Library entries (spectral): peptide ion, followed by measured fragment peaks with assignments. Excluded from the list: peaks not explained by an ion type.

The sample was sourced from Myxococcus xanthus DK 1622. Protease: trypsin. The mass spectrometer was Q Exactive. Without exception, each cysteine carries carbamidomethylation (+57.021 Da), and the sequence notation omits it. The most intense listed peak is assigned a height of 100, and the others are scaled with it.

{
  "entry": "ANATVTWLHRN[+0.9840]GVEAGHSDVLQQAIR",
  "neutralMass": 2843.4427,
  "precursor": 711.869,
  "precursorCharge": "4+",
  "mz": [201.123, 213.160, 257.124, 340.163, 341.144, 487.301, 583.817, 612.324, 615.358, 647.844, 663.340, 663.674, 728.441, 763.060, 790.413, 796.745, 827.511, 829.767, 863.449, 863.783, 887.128, 942.538, 994.509, 1029.569, 1051.044, 1194.606],
  "h": [18, 27, 45, 24, 20, 27, 40, 16, 51, 25, 16, 22, 60, 27, 63, 86, 39, 67, 55, 100, 58, 47, 22, 98, 15, 22],
  "label": ["internal TV", "internal VL", "b3", "b4-H2O", "b4-NH3", "y4", "y10 2+", "y11 2+", "y5", "y12 2+", "y18 3+", "y18 3+ isotope", "y6", "y20 3+", "y15 2+", "y21 3+", "y7", "y22 3+", "y23 3+", "y23 3+ isotope", "y24 3+", "y8", "b9", "y9", "y19 2+", "y21 2+"]
}
Conf.: strong, 95%

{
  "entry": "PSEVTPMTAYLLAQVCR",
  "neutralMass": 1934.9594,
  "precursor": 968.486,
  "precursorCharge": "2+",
  "mz": [136.076, 157.097, 167.082, 175.119, 183.113, 185.092, 201.123, 217.082, 229.119, 249.159, 277.154, 286.141, 296.124, 314.135, 316.151, 335.149, 385.209, 413.202, 434.214, 486.256, 496.240, 514.250, 562.273, 633.312, 746.396, 859.484, 959.474, 1022.547, 1093.576, 1194.632, 1325.672, 1422.723, 1523.765, 1622.838],
  "h": [10, 6, 7, 9, 2, 14, 4, 4, 2, 8, 7, 2, 22, 39, 6, 2, 13, 23, 1, 6, 15, 14, 3, 11, 7, 8, 2, 10, 9, 10, 6, 100, 27, 6],
  "label": ["imm. Y", "a2", "b2-H2O", "y1", "internal VT-H2O", "b2", "internal VT", "internal SE", "internal EV", "internal YL-CO", "internal YL", "a3", "b3-H2O", "b3", "internal SEV", "y2", "a4", "b4", "y3", "a5", "b5-H2O", "b5", "y4", "y5", "y6", "y7", "parent-H2O 2+", "y8", "y9", "y10", "y11", "y12", "y13", "y14"]
}
Conf.: very strong, 99%